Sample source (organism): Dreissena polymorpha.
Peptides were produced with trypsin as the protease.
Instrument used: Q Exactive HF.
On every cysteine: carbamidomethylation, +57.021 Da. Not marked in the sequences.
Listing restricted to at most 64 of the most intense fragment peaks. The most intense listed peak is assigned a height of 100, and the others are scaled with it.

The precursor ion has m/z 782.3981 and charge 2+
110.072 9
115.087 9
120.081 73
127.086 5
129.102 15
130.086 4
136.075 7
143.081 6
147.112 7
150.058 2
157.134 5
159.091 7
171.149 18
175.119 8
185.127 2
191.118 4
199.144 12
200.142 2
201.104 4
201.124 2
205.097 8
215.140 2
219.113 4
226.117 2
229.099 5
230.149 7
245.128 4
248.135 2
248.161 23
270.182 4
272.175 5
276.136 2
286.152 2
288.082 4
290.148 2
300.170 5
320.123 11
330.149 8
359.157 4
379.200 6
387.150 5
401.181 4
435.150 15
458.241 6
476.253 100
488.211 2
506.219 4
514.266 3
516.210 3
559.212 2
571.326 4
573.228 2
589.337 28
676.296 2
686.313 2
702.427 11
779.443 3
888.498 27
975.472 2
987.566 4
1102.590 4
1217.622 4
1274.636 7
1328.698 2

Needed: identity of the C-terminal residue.
K, lysine.

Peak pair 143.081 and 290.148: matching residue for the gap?
The gap is 147.067, which matches phenylalanine (F), residue mass 147.068.

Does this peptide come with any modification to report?
No modifications to list.

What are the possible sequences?
AAFGDDVWILPMTK, 99%

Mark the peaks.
{"476.253": "y4", "120.081": "imm. F", "589.337": "y5", "888.498": "y7", "248.161": "y2", "435.150": "internal FGDD", "129.102": "y1-H2O", "702.427": "y6", "320.123": "internal FGD", "115.087": "a2", "330.149": "internal PMT", "205.097": "internal FG", "159.091": "imm. W", "1274.636": "y11", "230.149": "y2-H2O", "147.112": "y1", "458.241": "y4-H2O", "143.081": "b2", "379.200": "y3", "300.170": "internal WI", "229.099": "internal PM", "387.150": "internal GDDV", "272.175": "internal WI-CO", "571.326": "y5-H2O", "1102.590": "y9", "401.181": "internal DVW", "201.104": "internal PM-CO", "130.086": "y1-NH3", "191.118": "internal AF-CO", "288.082": "internal GDD", "219.113": "internal AF", "1217.622": "y10", "987.566": "y8", "514.266": "internal DVWI", "516.210": "internal DDVW", "676.296": "b7", "276.136": "internal AFG", "559.212": "b6-H2O", "286.152": "internal VW", "290.148": "b3"}

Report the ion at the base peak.
The annotation at m/z 476.253 is y4, which stands for the last 4 residues (PMTK), charge 1+.

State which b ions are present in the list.
b2, b3 and b7.

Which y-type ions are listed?
y1, y2, y3, y4, y5, y6, y7, y8, y9, y10 and y11.

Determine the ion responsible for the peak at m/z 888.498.
The peak at m/z 888.498 is y7: the last 7 residues (WILPMTK), charge 1+.